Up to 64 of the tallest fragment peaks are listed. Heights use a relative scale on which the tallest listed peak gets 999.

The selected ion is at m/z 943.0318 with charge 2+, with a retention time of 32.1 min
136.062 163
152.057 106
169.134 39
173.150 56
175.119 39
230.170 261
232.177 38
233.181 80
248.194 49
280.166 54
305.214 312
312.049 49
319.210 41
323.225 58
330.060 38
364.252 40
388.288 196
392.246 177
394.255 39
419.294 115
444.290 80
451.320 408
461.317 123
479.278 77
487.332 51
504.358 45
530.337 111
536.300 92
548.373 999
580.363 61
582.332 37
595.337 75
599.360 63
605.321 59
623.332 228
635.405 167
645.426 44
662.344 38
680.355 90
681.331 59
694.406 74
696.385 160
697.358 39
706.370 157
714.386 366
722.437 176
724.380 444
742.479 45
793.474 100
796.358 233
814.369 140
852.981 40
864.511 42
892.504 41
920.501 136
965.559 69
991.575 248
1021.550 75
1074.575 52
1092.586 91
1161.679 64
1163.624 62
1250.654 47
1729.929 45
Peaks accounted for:
451.320,y_1 +K(+304.21)
548.373,y_2 +P
635.405,y_3 +S
722.437,y_4 +S
793.474,y_5 +A
864.511,y_6 +A
965.559,y_7 +T
1161.679,y_9 +PV
392.246,b_1 +(+304.21)-S
479.278,b_2 +S
536.300,b_3 +G
623.332,b_4 +S
724.380,b_5 +T
920.501,b_7 +PV
1021.550,b_8 +T
1092.586,b_9 +A
1163.624,b_10 +A
1250.654,b_11 +S
605.321,b_4-H2O
706.370,b_5-H2O
1074.575,b_9-H2O
364.252,a_1
595.337,a_4
696.385,a_5
892.504,a_7
305.214,cleaved tag
Candidate sequences:
* (+304.21)-SSGSTPVTAASSPK(+304.21): very high
Modified residues: a TMTpro tag on the N-terminus and a TMTpro tag on K14; Formula: C68[13C]14H139N17[15N]4O28; Precursor error: +2.2 ppm; Bonds covered: 12 of 13; Protein match: Proliferation marker protein Ki-67 (Mki67, E9PVX6); Location: 276-289

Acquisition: The sample originates from Mus musculus. Experimental condition: run type: fraction series; material: leukemia cells from xenograft; health: CRLF2-rearranged Ph-like B-cell acute lymphoblastic leukemia; treatment: ruxolitinib in vivo; extract: TiO2 phosphopeptide enrichment; mixed channels: ruxolitinib 0, 3, 7, 28, 56 days in two xenograft models; fraction: 8. Cleaved with trypsin. Instrument: Q Exactive HF (fragmentation by HCD).